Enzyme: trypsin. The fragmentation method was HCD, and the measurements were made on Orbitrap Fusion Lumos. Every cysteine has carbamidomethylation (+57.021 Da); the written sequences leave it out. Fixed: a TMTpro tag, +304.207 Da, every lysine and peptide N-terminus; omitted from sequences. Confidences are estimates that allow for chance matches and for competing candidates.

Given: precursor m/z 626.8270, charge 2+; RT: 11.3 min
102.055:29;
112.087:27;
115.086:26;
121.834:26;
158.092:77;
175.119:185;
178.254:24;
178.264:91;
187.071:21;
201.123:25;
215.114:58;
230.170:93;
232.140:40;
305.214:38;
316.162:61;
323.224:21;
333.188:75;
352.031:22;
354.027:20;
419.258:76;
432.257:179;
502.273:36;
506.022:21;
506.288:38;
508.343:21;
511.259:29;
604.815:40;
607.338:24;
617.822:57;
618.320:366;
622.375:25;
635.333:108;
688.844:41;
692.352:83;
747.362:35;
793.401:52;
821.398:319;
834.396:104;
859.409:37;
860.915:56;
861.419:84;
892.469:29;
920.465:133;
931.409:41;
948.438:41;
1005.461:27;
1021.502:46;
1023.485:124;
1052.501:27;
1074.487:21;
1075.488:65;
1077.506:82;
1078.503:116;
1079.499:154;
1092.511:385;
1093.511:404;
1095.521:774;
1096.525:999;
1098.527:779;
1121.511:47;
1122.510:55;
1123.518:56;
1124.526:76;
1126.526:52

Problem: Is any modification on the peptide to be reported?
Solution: None.

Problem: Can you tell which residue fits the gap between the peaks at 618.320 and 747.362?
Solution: The separation is 129.042, consistent with glutamate (E) at residue mass 129.043.

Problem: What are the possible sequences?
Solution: NSEGEVTGR
How sure: 0.99

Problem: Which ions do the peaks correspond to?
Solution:
102.055  immonium E
112.087  immonium R-NH3
158.092  y1-NH3
175.119  y1
215.114  y2-NH3
232.140  y2
305.214  cleaved tag
316.162  y3-NH3
333.188  y3
419.258  b1
432.257  y4
506.288  b2
607.338  a3
617.822  prec-H2O++
618.320  y6
635.333  b3
692.352  b4
747.362  y7
793.401  a5
821.398  b5
834.396  y8
892.469  a6
920.465  b6
1021.502  b7

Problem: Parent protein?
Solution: Gamma-sarcoglycan (Sgcg, P82348), residues 117 to 125.